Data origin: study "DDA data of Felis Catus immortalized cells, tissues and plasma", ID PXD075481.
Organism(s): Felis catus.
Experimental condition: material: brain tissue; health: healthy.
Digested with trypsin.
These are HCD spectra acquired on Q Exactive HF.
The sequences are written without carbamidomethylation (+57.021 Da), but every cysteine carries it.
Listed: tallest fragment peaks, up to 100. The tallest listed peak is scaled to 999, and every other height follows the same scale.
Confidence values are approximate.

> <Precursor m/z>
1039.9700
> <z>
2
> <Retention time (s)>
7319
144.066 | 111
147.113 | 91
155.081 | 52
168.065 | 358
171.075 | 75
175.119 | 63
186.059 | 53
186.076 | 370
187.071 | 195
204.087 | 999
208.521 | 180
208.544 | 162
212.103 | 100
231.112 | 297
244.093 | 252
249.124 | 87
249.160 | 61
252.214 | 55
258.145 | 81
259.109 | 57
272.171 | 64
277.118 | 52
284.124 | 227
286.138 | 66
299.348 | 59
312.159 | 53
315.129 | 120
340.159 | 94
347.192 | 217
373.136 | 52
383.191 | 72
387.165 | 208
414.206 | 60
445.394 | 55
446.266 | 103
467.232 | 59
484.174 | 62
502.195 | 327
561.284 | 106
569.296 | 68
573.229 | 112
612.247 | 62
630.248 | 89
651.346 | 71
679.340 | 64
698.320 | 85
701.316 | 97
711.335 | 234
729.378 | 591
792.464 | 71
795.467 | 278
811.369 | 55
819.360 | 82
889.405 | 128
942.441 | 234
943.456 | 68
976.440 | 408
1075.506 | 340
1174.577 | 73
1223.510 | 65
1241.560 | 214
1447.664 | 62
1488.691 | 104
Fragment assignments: 147.11 -> y_1, 347.19 -> y_3, 561.28 -> y_5, 729.38 -> y_7, 889.41 -> y_8, 976.44 -> y_9, 1075.51 -> y_10, 1174.58 -> y_11, 1488.69 -> y_14, 277.12 -> b_2, 258.15 -> y_2-18, 259.11 -> b_2-18, 387.17 -> b_3-18, 502.20 -> b_4-18, 573.23 -> b_5-18, 630.25 -> b_6-18, 249.12 -> a_2, 244.09 -> int DAG, 284.12 -> int PAD, 286.14 -> int ADV, 315.13 -> int QDA, 373.14 -> int DAGE, 383.19 -> int PADV
First choice: EFQDAGEQVVSCPADVAEK [99%]
PTMs: only the fixed ones; Formula: C87H135N23O34S; Calculated mass: 2077.9262 Da; Precursor mass error: -0.4 ppm; Explained intensity: 41%; Cleavages seen: 10 of 18; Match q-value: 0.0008; Species: Felis catus; Neutral mass: 2077.925 Da; Stretches of unproven order: E1-F2, Q3-A5, G6-Q8, P13-A14, D15-V16, A17-E18